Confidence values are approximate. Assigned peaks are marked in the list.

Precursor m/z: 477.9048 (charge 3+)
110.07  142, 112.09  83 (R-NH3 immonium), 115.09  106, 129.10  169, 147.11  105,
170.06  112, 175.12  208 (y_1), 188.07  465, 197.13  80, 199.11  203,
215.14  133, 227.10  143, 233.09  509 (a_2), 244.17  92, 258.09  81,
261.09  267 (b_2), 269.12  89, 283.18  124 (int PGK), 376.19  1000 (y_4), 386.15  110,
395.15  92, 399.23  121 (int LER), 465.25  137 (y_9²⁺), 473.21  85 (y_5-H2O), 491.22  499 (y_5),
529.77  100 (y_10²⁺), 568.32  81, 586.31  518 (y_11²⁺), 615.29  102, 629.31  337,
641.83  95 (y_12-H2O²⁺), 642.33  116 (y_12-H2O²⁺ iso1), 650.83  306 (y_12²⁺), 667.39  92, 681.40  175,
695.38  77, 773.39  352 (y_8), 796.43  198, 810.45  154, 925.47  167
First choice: MELERPGKDGGSR (high)
Mods: none
Molecular formula: C57H98N20O21S
Theoretical neutral mass: 1430.6936 Da
Mass error: -0.7 ppm
Matched intensity: 56%
Cleavages seen: 8 of 12
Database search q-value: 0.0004
Precursor neutral mass: 1430.693 Da

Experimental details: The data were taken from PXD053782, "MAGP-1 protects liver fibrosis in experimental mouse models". Sample from Mus musculus. The sample: material: liver extracellular matrix scaffold; genotype: wild type (Mfap2+/+ littermate); treatment: carbon tetrachloride (CCl4) injection; time: 8 weeks of CCl4; extract: decellularized insoluble matrix, in-solution digest. The peptides result from digestion with trypsin. How were the spectra acquired? On LTQ Orbitrap Elite, using HCD.